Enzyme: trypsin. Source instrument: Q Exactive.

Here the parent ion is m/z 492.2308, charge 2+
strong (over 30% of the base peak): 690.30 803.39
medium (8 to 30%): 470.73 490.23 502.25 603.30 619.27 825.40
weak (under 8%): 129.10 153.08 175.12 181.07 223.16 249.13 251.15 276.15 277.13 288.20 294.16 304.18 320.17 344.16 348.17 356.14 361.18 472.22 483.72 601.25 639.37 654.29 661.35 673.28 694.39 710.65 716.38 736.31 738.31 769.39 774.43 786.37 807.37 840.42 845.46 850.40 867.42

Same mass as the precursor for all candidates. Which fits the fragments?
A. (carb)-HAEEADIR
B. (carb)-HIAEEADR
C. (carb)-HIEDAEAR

The answer is (carb)-HIAEEADR, option B. b and y ions with a match: 5 for A, 8 for B and 6 for C.

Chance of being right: 90%
Marked peaks: 175.12 = y1, 361.18 = y3, 490.23 = y4, 619.27 = y5, 690.30 = y6, 803.39 = y7, 181.07 = b1, 294.16 = b2, 344.16 = y3-NH3, 472.22 = y4-H2O, 601.25 = y5-H2O, 673.28 = y6-NH3, 786.37 = y7-NH3, 153.08 = a1, 483.72 = precursor-NH3 2+